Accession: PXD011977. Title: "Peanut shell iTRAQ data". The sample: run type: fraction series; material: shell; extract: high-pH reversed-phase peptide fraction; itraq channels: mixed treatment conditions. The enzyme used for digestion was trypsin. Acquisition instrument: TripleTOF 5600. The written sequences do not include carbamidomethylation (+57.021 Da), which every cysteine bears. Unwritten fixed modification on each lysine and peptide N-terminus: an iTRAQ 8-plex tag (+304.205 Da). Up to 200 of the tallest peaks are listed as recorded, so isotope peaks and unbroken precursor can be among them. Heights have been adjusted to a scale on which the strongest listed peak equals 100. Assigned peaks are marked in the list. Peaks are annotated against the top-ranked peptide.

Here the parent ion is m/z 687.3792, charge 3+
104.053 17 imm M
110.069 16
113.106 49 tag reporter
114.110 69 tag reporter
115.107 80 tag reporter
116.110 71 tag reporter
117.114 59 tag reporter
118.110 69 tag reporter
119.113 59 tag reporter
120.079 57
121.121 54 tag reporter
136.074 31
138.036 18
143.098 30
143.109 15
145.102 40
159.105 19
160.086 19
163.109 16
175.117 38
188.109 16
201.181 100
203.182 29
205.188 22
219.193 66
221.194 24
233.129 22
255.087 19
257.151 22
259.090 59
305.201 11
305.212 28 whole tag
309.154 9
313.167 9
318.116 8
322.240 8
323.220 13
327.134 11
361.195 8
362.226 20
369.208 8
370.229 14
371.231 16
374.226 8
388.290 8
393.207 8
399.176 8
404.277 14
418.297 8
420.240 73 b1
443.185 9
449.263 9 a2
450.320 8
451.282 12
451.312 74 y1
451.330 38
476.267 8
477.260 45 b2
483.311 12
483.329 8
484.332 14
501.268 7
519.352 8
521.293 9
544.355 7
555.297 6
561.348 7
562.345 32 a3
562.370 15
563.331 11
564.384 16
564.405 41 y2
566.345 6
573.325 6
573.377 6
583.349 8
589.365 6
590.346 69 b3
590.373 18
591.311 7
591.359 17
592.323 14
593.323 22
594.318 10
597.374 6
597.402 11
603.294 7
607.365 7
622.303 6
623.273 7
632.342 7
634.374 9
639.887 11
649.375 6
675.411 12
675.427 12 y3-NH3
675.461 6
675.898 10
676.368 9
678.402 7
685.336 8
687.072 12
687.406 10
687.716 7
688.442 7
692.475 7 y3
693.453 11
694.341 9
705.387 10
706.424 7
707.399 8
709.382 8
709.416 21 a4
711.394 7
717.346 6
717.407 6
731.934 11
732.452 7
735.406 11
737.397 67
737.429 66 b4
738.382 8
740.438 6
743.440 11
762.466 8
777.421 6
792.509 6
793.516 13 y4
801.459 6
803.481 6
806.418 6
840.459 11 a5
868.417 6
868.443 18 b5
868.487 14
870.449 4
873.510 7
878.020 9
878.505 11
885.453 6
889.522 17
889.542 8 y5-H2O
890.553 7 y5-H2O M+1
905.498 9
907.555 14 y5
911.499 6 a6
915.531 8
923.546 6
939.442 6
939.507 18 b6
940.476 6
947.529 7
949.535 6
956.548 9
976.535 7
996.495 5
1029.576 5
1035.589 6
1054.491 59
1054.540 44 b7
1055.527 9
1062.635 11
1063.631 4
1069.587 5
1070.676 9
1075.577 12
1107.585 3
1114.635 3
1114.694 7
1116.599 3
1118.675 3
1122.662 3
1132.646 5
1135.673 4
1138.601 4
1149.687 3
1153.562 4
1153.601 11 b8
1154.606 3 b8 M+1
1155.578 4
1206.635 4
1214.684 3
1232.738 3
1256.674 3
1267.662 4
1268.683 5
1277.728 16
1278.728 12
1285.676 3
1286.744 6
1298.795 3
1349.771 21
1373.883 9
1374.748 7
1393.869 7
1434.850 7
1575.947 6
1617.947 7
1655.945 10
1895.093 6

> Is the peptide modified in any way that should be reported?
None.

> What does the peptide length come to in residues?
Its length is 13 residues.

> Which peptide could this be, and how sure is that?
DGLFMADVNTQLK
Reliability: 0.99
Other possibilities: nothing close

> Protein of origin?
Mitochondrial outer membrane protein porin (Ahy_A10g047731, A0A445B3G3), residues 49 to 61.

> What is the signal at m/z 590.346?
Identity of m/z 590.346: b3 - the first 3 residues (DGL), charge 1+.

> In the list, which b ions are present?
b1, b2, b3, b4, b5, b6, b7 and b8.

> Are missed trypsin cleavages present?
No.